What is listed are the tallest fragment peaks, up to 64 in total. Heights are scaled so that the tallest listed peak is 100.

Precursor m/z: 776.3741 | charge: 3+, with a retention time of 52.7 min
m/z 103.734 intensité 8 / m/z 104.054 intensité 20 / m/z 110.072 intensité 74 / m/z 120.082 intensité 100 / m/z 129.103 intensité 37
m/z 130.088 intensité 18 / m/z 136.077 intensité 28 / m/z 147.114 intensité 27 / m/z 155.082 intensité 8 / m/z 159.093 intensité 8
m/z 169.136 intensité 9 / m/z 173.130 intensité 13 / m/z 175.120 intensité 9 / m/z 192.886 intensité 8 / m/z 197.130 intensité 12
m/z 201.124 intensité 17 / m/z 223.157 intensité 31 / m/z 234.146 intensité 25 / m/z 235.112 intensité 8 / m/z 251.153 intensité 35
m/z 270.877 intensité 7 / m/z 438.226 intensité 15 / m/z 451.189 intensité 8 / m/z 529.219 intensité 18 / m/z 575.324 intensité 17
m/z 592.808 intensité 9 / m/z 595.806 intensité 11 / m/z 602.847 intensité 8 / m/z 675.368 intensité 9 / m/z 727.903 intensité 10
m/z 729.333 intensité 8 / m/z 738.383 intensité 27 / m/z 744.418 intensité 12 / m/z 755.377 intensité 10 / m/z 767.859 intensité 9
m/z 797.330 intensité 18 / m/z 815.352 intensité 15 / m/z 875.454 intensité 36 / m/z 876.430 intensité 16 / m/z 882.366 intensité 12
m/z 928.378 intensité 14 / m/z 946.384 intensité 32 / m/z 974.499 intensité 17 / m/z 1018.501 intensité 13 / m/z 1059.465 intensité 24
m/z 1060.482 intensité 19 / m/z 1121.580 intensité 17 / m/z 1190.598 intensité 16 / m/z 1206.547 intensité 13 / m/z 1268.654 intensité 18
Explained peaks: 104.054 imm. M, 110.072 imm. H, 120.082 imm. F, 129.103 y1-H2O, 130.088 y1-NH3, 136.077 imm. Y, 147.114 y1, 173.130 int(LS-CO), 201.124 int(LS), 223.157 a2, 234.146 y2, 251.153 b2, 438.226 y7++, 529.219 int(HYNN), 575.324 y5, 738.383 y6, 797.330 b7-H2O, 815.352 b7, 875.454 y7, 928.378 b8-H2O, 946.384 b8, 974.499 y8, 1059.465 b9, 1121.580 y9, 1206.547 b10, 1268.654 y10
Peptide call: HLM(ox)ENSSMIFFVHYNNLSK - 98%
Formula: C104H155N27O30S2 | Theoretical neutral mass: 2326.0875 Da | Precursor mass error: +5.6 ppm | Explained intensity: 74% | Backbone bonds with an ion: 11 of 18 | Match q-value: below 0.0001 | Protein: Large ribosomal subunit protein uL10m (MRPL11, P36521) | Location: 59-77

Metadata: The sample was taken from Saccharomyces cerevisiae. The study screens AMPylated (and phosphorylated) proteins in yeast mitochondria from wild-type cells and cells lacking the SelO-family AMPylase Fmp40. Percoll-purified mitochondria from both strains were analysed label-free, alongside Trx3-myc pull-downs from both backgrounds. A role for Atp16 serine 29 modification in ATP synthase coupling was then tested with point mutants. Sample conditions: material: mitochondria; genotype: fmp40 deletion; method: Orbitrap Exploris 480, DDA positive mode. Enzyme: trypsin. The method of fragmentation was HCD.